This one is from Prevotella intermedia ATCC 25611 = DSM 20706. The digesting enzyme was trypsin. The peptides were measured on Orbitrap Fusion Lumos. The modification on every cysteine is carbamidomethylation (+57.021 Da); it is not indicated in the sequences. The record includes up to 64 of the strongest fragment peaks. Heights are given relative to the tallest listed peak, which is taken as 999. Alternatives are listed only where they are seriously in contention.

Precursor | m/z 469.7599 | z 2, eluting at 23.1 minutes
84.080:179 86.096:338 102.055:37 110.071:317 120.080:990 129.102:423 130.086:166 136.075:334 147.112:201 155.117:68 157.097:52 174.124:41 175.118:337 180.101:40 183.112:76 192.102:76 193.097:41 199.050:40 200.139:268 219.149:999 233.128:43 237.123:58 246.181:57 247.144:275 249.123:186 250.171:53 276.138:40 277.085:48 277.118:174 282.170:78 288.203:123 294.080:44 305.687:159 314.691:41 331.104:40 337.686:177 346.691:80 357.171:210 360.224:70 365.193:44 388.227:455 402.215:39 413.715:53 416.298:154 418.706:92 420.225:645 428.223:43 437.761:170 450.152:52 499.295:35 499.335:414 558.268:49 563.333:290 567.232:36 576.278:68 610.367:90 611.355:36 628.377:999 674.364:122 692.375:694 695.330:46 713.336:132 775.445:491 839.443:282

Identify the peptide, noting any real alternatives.
1. VFEM[Oxidation]KLR - 99%

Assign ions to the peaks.
219.149 -> a2 | 628.377 -> y5-CH4SO | 120.080 -> F immonium | 692.375 -> y5 | 420.225 -> y6++ | 775.445 -> y6-CH4SO | 388.227 -> y6-CH4SO++ | 499.335 -> y4-CH4SO | 86.096 -> L/I immonium | 175.118 -> y1 | 563.333 -> y4 | 839.443 -> y6 | 247.144 -> b2 | 249.123 -> int(FE-CO) | 84.080 -> K-NH3 immonium | 337.686 -> y5-H2O++ | 277.118 -> int(FE) | 437.761 -> precursor-CH4SO++ | 416.298 -> y3 | 288.203 -> y2 | 674.364 -> y5-H2O | 346.691 -> y5++ | 282.170 -> y4++ | 250.171 -> y4-CH4SO++ | 277.085 -> int(EM[Oxidation]) | 314.691 -> y5-CH4SO++ | 276.138 -> int(M[Oxidation]K) | 102.055 -> E immonium

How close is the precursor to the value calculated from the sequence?
The calculated m/z equals 469.7600; accordingly, the error equals -0.3 ppm.

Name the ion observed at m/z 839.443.
m/z 839.443 is labelled y6, which refers to the last 6 residues (FEMKLR), charge 1+.